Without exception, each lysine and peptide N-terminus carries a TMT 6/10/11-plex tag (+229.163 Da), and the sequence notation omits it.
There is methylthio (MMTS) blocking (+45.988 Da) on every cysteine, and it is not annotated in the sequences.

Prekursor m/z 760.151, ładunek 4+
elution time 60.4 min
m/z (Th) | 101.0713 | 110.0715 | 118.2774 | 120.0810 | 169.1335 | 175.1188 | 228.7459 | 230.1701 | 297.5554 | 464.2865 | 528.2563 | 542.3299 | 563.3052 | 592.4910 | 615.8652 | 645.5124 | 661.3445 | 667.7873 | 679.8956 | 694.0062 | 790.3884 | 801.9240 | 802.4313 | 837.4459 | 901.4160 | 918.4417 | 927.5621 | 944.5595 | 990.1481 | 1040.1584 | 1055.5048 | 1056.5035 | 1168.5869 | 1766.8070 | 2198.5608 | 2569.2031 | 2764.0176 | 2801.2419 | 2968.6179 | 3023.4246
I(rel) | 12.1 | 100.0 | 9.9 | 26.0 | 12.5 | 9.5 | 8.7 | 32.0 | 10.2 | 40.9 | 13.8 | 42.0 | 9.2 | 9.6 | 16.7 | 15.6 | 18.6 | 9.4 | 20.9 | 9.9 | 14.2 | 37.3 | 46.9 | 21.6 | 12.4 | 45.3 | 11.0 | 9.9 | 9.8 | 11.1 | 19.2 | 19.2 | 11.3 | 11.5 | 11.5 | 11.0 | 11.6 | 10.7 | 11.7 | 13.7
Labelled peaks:
- 175.1188: y1
- 661.3445: y6
- 790.3884: y7
- 918.4417: y8
- 1055.5048: y9
- 528.2563: y9^2+
- 1168.5869: y10
- 927.5621: b4
- 464.2865: b4^2+
- 542.3299: b6^2+
- 615.8652: b7^2+
- 679.8956: b8^2+
- 801.9240: b10^2+
- 837.4459: b11^2+
- 901.4160: y8-NH3
- 101.0713: Imm-Q
- 110.0715: Imm-H
- 120.0810: Imm-F
- 230.1701: tag ion
- 802.4313: b10^2+ M+1
- 1056.5035: y9 M+1
First choice: QKPDGVFQEDAPVIHQEMIGGQR (90%)
PTMs: only the fixed ones
Bonds covered: 12 of 22
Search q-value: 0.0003
Precursor neutral mass: 3036.575 Da
Order not fixed by the main ion series: Q1-D4, G5-V6, E9-D10, P12-V13, M18-Q22

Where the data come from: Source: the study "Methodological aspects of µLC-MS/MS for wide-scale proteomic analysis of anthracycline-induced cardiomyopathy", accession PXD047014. The origin of the sample is Oryctolagus cuniculus. Sample details: strain: New Zealand White; material: left ventricular myocardium; tmt channels: daunorubicin-treated and saline control, 3 animals each. The proteins were cleaved with trypsin. Acquired on Q Exactive with HCD.